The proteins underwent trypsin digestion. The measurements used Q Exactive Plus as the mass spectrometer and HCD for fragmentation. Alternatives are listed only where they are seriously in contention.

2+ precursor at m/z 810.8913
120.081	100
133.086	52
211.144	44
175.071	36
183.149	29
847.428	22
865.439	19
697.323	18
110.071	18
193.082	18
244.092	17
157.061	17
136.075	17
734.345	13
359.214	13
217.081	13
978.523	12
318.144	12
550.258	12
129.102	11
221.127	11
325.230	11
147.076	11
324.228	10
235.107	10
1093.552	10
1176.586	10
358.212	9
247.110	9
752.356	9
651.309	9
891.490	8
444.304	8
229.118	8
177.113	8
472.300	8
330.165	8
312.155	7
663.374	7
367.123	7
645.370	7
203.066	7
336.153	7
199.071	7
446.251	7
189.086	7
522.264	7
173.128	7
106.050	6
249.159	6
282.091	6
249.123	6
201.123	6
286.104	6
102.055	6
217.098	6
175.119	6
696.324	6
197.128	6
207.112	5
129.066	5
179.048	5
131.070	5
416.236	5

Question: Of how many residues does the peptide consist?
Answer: Peptide length = 15 residues.

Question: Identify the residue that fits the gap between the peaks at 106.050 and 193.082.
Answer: Taking the difference yields 87.032, in agreement with serine (S), residue mass 87.032.

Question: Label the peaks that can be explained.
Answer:
ion	m/z
y1+ +S	106.050
y2+ +S	193.082
b2+ +SD	203.066
b5+ +PLH	550.258
b6+ +T	651.309
b7+ +T	752.356
b8+ +I	865.439
b9+ +I	978.523
b10+ +D	1093.552
b7-H2O+	734.345
b8-H2O+	847.428
b11-H2O+	1176.586
a2+	175.071
a5+	522.264
internal IDT-H2O	312.155
internal TFS-H2O	318.144
internal IDT	330.165
internal TFS	336.153
imm(H)	110.071
imm(F)	120.081

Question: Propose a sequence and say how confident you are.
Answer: SDPLHTTIIDTFSSS
Confidence: 0.99

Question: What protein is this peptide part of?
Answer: Chlorophyll a-b binding protein CP29.1, chloroplastic (LHCB4.1, Q07473), residues 276 to 290; number of other genes with the same peptide: 3.

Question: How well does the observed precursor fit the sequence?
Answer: Theoretical m/z 810.8912; mass error +0.1 ppm.

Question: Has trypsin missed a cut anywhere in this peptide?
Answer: Zero missed sites.

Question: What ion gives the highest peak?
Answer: At m/z 120.081: imm(F), corresponding to the immonium ion of phenylalanine.